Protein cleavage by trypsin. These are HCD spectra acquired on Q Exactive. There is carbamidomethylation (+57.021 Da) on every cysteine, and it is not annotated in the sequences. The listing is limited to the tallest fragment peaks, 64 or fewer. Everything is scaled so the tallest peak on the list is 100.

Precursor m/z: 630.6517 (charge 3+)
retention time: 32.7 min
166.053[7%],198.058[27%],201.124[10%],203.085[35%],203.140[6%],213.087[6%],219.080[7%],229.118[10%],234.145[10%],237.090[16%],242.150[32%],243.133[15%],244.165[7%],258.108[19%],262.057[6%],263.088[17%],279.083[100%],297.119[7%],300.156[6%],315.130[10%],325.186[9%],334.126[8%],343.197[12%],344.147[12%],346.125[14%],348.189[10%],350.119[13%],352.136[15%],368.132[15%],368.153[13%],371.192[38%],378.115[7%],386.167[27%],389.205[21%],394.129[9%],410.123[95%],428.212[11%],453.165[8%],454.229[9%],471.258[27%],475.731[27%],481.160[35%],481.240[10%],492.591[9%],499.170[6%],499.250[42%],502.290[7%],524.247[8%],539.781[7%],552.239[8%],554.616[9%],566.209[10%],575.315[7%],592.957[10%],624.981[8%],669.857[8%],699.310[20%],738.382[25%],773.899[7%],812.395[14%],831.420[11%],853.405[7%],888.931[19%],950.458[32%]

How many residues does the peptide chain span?
Length: 16 residues.

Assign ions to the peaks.
201.124: a2+; 229.118: b2+; 234.145: y2+; 344.147: b3+; 348.189: y3+; 475.731: y8++; 524.247: a5+; 539.781: y9++; 552.239: b5+; 554.616: y14+++; 575.315: y5+; 592.957: y15+++; 624.981: precursor-NH3+++; 669.857: y11++; 699.310: b6+; 738.382: y6+; 773.899: y13++; 812.395: b7+; 831.420: y14++; 853.405: y7+; 888.931: y15++; 950.458: y8+

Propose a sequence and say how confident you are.
LDDAHFLKPDYNINSK
Estimated confidence: near certain, 99%